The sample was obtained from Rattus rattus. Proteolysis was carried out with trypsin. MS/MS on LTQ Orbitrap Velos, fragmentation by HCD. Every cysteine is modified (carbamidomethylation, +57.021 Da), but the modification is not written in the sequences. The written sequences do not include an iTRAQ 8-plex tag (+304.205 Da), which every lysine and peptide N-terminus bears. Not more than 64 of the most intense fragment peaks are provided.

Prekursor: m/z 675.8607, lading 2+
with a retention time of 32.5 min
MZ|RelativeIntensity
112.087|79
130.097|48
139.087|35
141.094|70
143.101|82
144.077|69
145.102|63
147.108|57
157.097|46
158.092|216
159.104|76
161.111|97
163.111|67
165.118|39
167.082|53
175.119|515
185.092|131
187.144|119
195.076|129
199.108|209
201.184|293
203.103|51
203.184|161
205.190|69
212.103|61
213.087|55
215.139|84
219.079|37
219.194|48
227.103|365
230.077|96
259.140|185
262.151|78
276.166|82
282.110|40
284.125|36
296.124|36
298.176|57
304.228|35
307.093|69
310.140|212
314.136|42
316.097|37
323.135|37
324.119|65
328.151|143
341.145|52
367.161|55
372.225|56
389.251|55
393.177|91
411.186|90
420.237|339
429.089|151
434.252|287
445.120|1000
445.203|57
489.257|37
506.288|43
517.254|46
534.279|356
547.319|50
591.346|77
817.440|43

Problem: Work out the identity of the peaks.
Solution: 175.119: y1, 534.279: b2, 420.237: b1, 158.092: y1-NH3, 310.140: internal PET-H2O, 259.140: y2-NH3, 328.151: internal PET, 276.166: y2, 112.087: imm(R-NH3), 591.346: y5, 372.225: y3-NH3, 389.251: y3, 341.145: internal NPE, 517.254: b2-NH3, 506.288: a2, 817.440: y7, 323.135: internal NPE-H2O

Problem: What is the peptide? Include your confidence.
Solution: DNPETTLTR
Match probability: 99%

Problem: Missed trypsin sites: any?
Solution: Missed sites: 0.

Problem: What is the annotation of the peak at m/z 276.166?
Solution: The ion y2 accounts for m/z 276.166: the last 2 residues (TR), charge 1+.